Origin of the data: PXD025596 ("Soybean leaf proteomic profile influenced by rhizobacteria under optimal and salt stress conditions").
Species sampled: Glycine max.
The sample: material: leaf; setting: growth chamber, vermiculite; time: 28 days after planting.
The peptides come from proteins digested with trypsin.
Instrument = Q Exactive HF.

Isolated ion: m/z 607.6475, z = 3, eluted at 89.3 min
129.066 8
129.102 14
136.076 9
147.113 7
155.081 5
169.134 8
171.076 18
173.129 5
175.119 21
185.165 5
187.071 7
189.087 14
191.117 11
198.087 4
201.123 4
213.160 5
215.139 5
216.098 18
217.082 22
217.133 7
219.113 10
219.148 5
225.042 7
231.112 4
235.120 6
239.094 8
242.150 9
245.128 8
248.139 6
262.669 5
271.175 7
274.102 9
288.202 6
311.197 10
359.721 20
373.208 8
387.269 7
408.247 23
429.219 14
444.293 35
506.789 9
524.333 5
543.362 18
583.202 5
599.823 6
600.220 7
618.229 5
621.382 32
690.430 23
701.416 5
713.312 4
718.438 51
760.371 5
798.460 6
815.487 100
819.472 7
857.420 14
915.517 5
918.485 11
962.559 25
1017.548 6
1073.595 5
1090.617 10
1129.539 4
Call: TDGENTLQFPPPHVIR
Estimated probability: 99%
Precursor mass error: -0.6 ppm | Share of listed intensity explained: 61% | Bond coverage: 12 of 15 | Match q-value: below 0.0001 | Source protein: Lipoxygenase (VLXC, A0A0R0IYE6) | Measured neutral mass: 1819.921 Da | Residues the ladder does not order: T1-D2, E4-T6
Explained peaks: 175.12: y1, 185.17: int(VI-28), 187.07: int(GE), 189.09: a2, 198.09: int(NT-18), 213.16: int(VI), 215.14: int(TL), 216.10: int(NT), 217.08: b2, 217.13: int(FP-28), 235.12: int(PH), 242.15: int(LQ), 245.13: int(FP), 262.67: y4^2, 271.18: y2-17, 274.10: b3, 288.20: y2, 311.20: y5^2, 359.72: y6^2, 387.27: y3, 408.25: y7^2, 524.33: y4, 600.22: b6-18, 618.23: b6, 621.38: y5, 701.42: y6-17, 713.31: b7-18, 718.44: y6, 798.46: y7-17, 815.49: y7, 962.56: y8, 1073.60: y9-17, 1090.62: y9